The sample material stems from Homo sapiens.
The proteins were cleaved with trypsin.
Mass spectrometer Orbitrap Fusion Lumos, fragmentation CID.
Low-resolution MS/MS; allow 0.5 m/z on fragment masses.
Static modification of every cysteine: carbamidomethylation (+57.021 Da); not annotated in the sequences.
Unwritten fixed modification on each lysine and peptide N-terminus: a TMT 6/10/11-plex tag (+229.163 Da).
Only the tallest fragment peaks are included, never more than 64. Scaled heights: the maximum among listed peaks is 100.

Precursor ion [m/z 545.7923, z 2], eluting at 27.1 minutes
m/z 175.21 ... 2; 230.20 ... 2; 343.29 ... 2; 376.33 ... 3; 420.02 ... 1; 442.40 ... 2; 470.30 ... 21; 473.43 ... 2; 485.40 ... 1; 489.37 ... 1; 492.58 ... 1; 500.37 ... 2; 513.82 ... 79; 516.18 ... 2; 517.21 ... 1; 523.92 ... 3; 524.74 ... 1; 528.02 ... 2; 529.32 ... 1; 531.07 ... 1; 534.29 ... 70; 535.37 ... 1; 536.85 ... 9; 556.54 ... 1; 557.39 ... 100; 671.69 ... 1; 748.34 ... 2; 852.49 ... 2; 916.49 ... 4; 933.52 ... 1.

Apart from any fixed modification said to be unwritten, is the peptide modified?
Yes, modified as follows: oxidation on M5.

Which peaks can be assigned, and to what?
534.29	y4+
343.29	b1+
442.40	b2+
557.39	b3+
916.49	b6+
516.18	y4-H2O+
536.85	p-H2O++
535.37	y4+ 13C

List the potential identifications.
LVDPM[Oxidation]DR [98%]

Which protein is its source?
Amyloid beta precursor protein binding family B member 2 (APBB2, Q92870), residues 481 to 487 (not unique: other genes encoding it, 1).

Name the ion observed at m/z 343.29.
m/z 343.29 is labelled b1+, which refers to the first residue (L), charge 1+.

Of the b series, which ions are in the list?
b1, b2, b3 and b6.

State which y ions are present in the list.
y4.